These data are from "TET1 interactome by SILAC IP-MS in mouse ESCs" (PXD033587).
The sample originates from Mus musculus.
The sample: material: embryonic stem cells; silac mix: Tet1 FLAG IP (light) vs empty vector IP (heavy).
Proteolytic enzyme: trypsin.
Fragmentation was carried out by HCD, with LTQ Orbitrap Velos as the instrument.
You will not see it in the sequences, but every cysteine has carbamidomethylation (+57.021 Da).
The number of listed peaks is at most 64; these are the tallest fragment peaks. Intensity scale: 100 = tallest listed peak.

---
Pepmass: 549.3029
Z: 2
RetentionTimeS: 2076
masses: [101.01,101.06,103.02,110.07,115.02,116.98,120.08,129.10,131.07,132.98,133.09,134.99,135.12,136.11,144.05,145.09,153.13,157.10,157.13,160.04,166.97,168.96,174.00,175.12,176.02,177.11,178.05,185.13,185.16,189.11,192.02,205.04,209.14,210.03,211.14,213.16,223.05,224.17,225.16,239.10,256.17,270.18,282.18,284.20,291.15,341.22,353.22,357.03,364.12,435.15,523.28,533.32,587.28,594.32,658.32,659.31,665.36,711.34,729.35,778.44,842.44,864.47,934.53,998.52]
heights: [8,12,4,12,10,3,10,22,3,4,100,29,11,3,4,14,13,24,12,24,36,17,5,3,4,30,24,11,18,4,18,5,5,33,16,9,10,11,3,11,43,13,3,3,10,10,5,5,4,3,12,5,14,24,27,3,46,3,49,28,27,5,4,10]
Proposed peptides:
1. VGVLAASM(ox)EAK(+6)	99%
Molecular formula: C40[13C]6H82N12O16S; Calculated mass: 1096.5894 Da; Precursor error: +1.7 ppm; From protein: LIM domain and actin-binding protein 1 (Lima1, Q9ERG0); Location: 499-509; Taxon: Mus musculus; Observed mass: 1096.591 Da
Matched peaks:
mz,ion
129.10,a2
135.12,y1-H2O
136.11,y1-NH3
153.13,y1
157.10,b2
224.17,y2
256.17,b3
270.18,internal GVL
284.20,internal VLA
341.22,internal GVLA
353.22,y3
364.12,internal SM(ox)E
435.15,internal ASM(ox)E
523.28,y5-CH4SO
587.28,y5
594.32,y6-CH4SO
658.32,y6
665.36,y7-CH4SO
711.34,y7-H2O
729.35,y7
778.44,y8-CH4SO
842.44,y8
934.53,y10-CH4SO
998.52,y10